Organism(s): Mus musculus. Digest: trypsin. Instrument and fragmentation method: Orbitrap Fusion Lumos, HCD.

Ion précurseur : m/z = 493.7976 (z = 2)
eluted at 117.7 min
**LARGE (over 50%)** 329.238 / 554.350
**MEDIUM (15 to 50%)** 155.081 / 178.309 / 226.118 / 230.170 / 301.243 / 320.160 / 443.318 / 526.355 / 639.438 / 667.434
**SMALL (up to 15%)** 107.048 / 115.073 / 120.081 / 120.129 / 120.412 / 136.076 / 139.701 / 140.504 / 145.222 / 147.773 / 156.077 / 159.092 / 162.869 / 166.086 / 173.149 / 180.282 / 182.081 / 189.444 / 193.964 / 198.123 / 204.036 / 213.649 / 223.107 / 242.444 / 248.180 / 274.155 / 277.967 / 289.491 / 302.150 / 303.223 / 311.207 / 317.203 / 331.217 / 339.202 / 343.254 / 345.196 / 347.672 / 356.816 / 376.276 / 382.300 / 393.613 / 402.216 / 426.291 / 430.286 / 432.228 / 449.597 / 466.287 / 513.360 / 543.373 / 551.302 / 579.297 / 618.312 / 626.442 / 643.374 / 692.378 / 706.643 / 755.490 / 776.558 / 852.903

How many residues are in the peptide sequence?
7 residues in total.

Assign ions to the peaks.
y1 +F: 166.09
y2 +G: 223.11
y3 +P: 320.16
b1 +[TMT6plex]-V: 329.24
b2 +P: 426.29
b3 +Q: 554.35
b4 +L: 667.43
y3-H2O: 302.15
a1: 301.24
a3: 526.36
a4: 639.44
internal PG: 155.08
internal PQ-CO: 198.12
internal PQ: 226.12
internal PQL: 339.20
imm F: 120.08
cleaved tag: 230.17

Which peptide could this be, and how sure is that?
[TMT6plex]-VPQLPGF (confidence 98%)

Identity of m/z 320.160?
m/z 320.160, ion y3, the last 3 residues (PGF), charge 1+.

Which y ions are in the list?
y1, y2 and y3.

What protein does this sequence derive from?
Arginase-2, mitochondrial (Arg2, O08691), residues 175 to 181.

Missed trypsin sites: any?
Missed cleavages: none.